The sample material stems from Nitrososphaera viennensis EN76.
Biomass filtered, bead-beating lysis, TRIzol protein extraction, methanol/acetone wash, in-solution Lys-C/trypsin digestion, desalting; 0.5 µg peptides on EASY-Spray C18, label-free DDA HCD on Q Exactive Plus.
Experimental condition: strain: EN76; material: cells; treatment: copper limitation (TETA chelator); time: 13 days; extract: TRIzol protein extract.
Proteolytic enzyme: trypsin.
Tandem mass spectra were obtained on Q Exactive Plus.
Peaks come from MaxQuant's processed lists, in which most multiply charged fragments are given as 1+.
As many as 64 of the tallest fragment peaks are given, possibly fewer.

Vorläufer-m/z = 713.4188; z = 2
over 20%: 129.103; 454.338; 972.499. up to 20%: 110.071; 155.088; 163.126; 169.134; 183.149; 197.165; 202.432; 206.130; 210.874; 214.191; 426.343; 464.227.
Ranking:
1. KILVPVDGSPVSSK (low, 60%)
2. other (low, 40%)
Observed mass: 1424.823 Da
Peak labels:
| m/z | ion |
|---|---|
| 129.103 | y1-18 |
| 214.191 | a2 |
| 426.343 | a4 |
| 454.338 | b4 |
| 972.499 | y10 |